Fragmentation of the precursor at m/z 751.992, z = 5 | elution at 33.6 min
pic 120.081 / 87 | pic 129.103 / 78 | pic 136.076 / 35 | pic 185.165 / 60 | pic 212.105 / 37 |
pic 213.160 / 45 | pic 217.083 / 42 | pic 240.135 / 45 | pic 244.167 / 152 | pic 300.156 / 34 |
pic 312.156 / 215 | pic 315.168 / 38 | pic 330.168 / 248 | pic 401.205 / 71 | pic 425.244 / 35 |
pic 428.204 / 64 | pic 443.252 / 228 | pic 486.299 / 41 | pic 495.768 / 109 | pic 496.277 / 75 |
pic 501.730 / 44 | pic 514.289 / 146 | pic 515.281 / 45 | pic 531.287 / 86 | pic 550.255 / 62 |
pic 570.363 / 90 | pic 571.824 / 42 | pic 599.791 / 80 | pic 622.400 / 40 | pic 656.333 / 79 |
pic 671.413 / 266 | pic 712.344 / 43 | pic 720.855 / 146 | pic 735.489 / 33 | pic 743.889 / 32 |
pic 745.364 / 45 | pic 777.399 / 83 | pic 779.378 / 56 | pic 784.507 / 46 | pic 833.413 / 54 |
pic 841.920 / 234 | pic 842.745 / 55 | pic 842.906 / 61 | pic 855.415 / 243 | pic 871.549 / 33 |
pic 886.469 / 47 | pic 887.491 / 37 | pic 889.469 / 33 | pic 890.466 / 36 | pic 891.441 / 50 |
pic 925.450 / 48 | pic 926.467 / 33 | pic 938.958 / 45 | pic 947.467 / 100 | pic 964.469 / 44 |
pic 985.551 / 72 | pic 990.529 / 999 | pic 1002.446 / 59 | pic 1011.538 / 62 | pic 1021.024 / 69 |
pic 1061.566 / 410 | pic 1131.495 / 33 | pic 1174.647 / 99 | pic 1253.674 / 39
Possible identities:
1) QSGGRGQYGHAVIEIEPNPGKGYEFVNSITGGVIPK 90%
Modifications: none
Elemental formula: C167H259N47O52
Calculated monoisotopic mass: 3754.9067 Da
Share of listed intensity explained: 28%
Protein's organism: Nitratidesulfovibrio vulgaris
Order not fixed by the main ion series: Q1-A11, P17-N18, P19-F25, V26-I29, G31-I34, P35-K36
Explained peaks: 244.17 [y(2)] | 570.36 [y(6)] | 671.41 [y(7)] | 550.26 [b(11)++] | 599.79 [b(12)++] | 656.33 [b(13)++] | 720.86 [b(14)++] | 777.40 [b(15)++] | 841.92 [b(16)++] | 947.47 [b(18)++] | 891.44 [b(25)+++] | 129.10 [y(1)-H2O] | 712.34 [b(14)-NH3++] | 833.41 [b(16)-NH3++] | 938.96 [b(18)-NH3++] | 315.17 [int NSI] | 120.08 [imm. F] | 136.08 [imm. Y]
Further peaks fit a co-eluting peptide: DTLLAPYNDLAAVK, charge 2, m/z 752.41; its peaks: 217.08 [b(2)] | 330.17 [b(3)] | 443.25 [b(4)] | 514.29 [b(5)] | 990.53 [y(9)] | 1061.57 [y(10)] | 1174.65 [y(11)]

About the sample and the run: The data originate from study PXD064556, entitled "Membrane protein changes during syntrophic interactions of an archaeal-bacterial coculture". The study's record names Nitratidesulfovibrio vulgaris str. Hildenborough and Methanococcus maripaludis S2. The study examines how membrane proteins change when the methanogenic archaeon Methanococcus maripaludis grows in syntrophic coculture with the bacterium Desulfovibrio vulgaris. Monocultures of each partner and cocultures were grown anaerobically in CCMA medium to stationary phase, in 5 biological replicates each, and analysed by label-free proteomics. The sample: material: whole cells; medium: CCMA medium, anaerobic, 37 °C; time: stationary phase. Peptides were generated by digestion with trypsin. Instrument: Orbitrap Exploris 480; fragmentation: HCD.